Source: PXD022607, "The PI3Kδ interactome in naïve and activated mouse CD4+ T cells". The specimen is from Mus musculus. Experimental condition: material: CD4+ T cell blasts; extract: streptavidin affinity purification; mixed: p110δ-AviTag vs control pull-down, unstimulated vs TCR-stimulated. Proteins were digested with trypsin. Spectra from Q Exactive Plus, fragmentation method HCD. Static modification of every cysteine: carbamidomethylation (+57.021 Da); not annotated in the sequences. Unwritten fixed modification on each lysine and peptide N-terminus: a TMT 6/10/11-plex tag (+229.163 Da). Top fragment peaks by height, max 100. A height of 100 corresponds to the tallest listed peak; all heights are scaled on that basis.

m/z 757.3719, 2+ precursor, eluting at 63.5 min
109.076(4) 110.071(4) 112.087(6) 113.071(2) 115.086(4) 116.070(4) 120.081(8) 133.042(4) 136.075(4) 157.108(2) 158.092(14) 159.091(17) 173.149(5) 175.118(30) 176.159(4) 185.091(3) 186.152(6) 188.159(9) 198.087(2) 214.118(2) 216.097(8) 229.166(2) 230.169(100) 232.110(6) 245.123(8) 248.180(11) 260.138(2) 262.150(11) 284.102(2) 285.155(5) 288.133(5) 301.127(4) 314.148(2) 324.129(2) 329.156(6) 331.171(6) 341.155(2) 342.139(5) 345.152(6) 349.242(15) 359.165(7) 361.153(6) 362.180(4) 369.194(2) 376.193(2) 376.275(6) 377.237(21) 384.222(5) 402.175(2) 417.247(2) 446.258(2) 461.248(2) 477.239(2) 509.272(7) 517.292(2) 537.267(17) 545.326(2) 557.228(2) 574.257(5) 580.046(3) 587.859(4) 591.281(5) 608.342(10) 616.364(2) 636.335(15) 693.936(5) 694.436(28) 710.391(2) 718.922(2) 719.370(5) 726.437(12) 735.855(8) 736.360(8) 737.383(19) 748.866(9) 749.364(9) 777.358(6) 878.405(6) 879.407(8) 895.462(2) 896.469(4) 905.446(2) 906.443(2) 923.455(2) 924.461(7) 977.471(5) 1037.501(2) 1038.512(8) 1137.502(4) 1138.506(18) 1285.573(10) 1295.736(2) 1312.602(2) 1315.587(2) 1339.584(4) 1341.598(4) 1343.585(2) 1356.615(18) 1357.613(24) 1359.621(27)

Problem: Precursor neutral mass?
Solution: A neutral mass of 1512.729 Da follows from (m/z − 1.00728) × 2.

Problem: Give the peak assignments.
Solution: [(112.09, "immonium R-NH3"), (120.08, "immonium F"), (133.04, "immonium C(cam)"), (157.11, "y(1)-H2O"), (158.09, "y(1)-NH3"), (159.09, "immonium W"), (175.12, "y(1)"), (230.17, "tag ion"), (245.12, "y(2)-NH3"), (262.15, "y(2)"), (349.24, "a(1)"), (359.17, "y(3)-NH3"), (361.15, "int(CVT)"), (376.19, "y(3)"), (377.24, "b(1)"), (402.18, "int(TWN)"), (477.24, "y(4)"), (509.27, "a(2)"), (537.27, "b(2)"), (574.26, "y(5)-NH3"), (591.28, "y(5)"), (608.34, "a(3)"), (636.34, "b(3)"), (719.37, "b(4)-H2O"), (737.38, "b(4)"), (777.36, "y(6)"), (878.41, "y(7)"), (895.46, "a(5)"), (905.45, "b(5)-H2O"), (906.44, "b(5)-H2O M+1"), (923.46, "b(5)"), (977.47, "y(8)"), (1037.50, "b(6)"), (1137.50, "y(9)")]

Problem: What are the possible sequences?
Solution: FCVTWNTNSR (firm)

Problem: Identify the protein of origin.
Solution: Transducin beta-like protein 3 (Tbl3, Q8C4J7), residues 717 to 726.

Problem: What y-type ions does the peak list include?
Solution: y1, y2, y3, y4, y5, y6, y7, y8 and y9.

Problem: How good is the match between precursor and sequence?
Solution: With a calculated m/z of 757.3746, the error comes to -3.6 ppm.